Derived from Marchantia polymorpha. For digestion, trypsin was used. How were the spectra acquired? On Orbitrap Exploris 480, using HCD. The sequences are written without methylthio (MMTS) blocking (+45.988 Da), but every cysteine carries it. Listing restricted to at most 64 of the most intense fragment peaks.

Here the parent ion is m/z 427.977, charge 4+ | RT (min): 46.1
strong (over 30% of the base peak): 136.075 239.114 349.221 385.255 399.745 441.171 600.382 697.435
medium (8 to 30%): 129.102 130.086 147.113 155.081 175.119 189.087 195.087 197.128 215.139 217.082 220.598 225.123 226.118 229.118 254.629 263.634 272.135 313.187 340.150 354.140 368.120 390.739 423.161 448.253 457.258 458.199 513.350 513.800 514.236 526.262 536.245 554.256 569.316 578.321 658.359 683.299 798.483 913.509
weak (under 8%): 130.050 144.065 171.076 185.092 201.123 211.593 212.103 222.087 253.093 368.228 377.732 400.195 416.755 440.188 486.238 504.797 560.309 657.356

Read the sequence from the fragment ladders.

With m/z 427.977 and charge 4+, the precursor has a neutral mass of 1707.879 Da.

y series, C-terminal end first, starting from the mass of water plus a proton (19.018):
y1 175.119: +156.101 = R
y3 385.255: +210.136 = a gap that could be L/I + P
y4 513.350: +128.095 = K
y5 600.382: +87.032 = S
y6 697.435: +97.053 = P
y7 798.483: +101.048 = T
y8 913.509: +115.026 = D
End of the y ladder to MH+: 795.38 = a gap that this step does not resolve

b ladder, read from the N-terminal end, beginning with a proton (1.007):
b2 239.114: +238.107 = a gap that could be H + T
b3 354.140: +115.026 = D
b4 441.171: +87.031 = S
b5 554.256: +113.085 = L/I
b6 683.299: +129.043 = E

The complement of y 913.509 lies 113.09 from b 683.299: L/I

From these steps alone: [gap 238.107]DSLELDTPSK[gap 210.136]R. Any L could be I.

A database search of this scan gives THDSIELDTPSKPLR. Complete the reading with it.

- TH: calculated 238.107, observed 238.107
- PL: calculated 210.137, observed 210.136
Its calculated mass is 1707.879 Da, and the precursor gives 1707.879.

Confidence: 99%
Explained peaks: y6 at 697.44; y6^2 at 349.22; b4 at 441.17; b2 at 239.11; y3 at 385.26; y5 at 600.38; y7^2 at 399.75; b3 at 354.14; b4-18 at 423.16; b5-18 at 536.25; y8 at 913.51; y9^2 at 513.80; y8^2 at 457.26; y1 at 175.12; internal LD at 229.12; internal DT-28 at 189.09; y10-18^2 at 569.32; b5 at 554.26; y8-18^2 at 448.25; y7 at 798.48; b6 at 683.30; y4 at 513.35; internal PSK at 313.19; y10^2 at 578.32; internal DT at 217.08; a5 at 526.26; y7-18^2 at 390.74; internal SI at 201.12; y9-18^2 at 504.80; internal PS at 185.09; y3-17 at 368.23; internal HD at 253.09